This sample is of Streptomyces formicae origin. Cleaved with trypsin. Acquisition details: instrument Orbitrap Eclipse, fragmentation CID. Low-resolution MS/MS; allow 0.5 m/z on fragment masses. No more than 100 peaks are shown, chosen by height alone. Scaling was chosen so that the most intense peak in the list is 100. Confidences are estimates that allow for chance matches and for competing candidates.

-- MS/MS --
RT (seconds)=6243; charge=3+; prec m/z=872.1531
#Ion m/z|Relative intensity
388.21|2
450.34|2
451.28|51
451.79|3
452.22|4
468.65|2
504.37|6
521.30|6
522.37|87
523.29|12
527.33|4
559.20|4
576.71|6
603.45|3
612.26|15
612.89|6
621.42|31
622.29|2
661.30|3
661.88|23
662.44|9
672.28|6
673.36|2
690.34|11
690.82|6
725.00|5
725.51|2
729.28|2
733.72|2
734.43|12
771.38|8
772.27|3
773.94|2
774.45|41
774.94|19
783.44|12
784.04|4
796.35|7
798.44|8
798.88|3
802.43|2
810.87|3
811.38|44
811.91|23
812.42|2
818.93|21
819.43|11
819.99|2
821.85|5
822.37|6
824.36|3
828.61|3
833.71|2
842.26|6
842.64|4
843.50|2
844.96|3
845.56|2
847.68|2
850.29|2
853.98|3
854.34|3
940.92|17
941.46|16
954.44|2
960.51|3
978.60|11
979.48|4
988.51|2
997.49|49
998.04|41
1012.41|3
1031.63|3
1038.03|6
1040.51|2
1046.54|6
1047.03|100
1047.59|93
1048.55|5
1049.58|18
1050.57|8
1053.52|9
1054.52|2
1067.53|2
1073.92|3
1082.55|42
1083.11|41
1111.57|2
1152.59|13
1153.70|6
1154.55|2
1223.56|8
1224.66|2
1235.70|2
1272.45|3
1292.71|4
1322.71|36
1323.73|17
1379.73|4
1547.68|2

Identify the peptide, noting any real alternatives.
{"(+304.21)-C(+57.02)M(+15.99)AISAVVAVGSVADELVAK(+304.21)": 0.99}

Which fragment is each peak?
ion	m/z
y1+	451.28
y2-H2O+	504.37
y2+	522.37
y2+ M+1	523.29
y3-H2O+	603.45
b2+	612.26
y3+	621.42
y3+ M+1	622.29
b10++	661.88
b11++	690.34
y4+	734.43
b13-H2O++	774.45
b13++	783.44
b4+	796.35
b14++	818.93
y5-H2O+	845.56
b16++	940.92
b6+	954.44
y6-H2O+	960.51
y6+	978.60
y6+ M+1	979.48
b17++	997.49
y7-H2O+	1031.63
b18++	1047.03
y7+	1049.58
y7+ M+1	1050.57
b7+	1053.52
b7+ M+1	1054.52
b19++	1082.55
b8+	1152.59
b8+ M+1	1153.70
b9+	1223.56
b9+ M+1	1224.66
y9+	1235.70
y10+	1292.71
b10+	1322.71
b10+ M+1	1323.73
b11+	1379.73

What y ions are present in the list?
y1, y2, y3, y4, y6, y7, y9 and y10.

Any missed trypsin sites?
None present.

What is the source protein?
methylmalonate-semialdehyde dehydrogenase (CoA acylating) (KY5_2882c, A0A291Q7Y1), residues 282 to 301.